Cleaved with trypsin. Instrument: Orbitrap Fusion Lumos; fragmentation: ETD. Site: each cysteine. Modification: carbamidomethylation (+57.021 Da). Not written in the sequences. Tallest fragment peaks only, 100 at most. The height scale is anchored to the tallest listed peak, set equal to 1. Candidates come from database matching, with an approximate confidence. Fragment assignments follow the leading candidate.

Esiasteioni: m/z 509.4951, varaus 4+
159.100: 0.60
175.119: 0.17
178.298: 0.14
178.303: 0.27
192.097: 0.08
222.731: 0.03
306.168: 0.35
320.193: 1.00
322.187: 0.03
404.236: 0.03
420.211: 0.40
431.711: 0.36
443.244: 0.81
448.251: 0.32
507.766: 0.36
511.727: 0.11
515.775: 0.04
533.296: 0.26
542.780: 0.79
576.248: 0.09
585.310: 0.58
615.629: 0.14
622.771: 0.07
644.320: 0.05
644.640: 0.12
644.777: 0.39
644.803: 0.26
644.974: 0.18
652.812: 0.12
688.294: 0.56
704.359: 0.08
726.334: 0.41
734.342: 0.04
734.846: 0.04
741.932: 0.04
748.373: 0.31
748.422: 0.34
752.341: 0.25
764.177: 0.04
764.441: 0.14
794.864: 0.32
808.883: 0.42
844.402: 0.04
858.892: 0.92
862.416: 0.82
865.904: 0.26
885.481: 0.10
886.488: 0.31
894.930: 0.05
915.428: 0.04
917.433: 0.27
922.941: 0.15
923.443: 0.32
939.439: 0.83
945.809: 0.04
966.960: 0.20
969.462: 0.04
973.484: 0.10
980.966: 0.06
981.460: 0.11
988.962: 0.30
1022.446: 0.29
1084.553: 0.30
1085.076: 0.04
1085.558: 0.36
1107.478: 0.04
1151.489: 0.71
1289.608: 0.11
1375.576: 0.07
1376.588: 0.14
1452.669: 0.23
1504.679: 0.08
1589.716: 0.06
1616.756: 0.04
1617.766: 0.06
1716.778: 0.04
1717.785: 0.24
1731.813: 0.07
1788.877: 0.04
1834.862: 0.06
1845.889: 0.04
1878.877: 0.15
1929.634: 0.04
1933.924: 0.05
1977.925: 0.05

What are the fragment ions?
175.119 is y1 +R, 322.187 is y2 +F, 764.441 is y6, 159.100 is z1 +R, 306.168 is z2 +F, 420.211 is z3 +N, 533.296 is z4 +I, 748.422 is z6 +SK, 885.481 is z7 +H, 443.244 is z7^2, 507.766 is z8^2 +E, 644.803 is z10^2 +NC, 726.334 is z11^2 +Y, 794.864 is z12^2 +H, 1716.778 is z13 +Q, 858.892 is z13^2, 922.941 is z14^2 +K, 615.629 is z14^3, 644.640 is z15^3 +S, 192.097 is c2 +SS, 320.193 is c3 +K, 448.251 is c4 +Q, 585.310 is c5 +H, 748.373 is c6 +Y, 862.416 is c7 +N, 431.711 is c7^2, 1022.446 is c8 +C, 511.727 is c8^2, 1151.489 is c9 +E, 576.248 is c9^2, 644.777 is c10^2 +H, 1375.576 is c11 +S, 688.294 is c11^2, 752.341 is c12^2 +K, 1616.756 is c13 +I, 808.883 is c13^2, 865.904 is c14^2 +N, 939.439 is c15^2 +F, 886.488 is z7+H, 1289.608 is z10+H, 1452.669 is z11+H, 1589.716 is z12+H, 1717.785 is z13+H, 1845.889 is z14+H, 644.974 is z15^3+i, 923.443 is z14^2+i, 1617.766 is c13+i

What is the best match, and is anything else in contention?
- SSKQHYNCEHSKINFR - 0.99

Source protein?
Serpin H1 (SERPINH1, P50454), residues 149 to 164.

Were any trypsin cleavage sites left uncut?
2 found, after K3 and K12.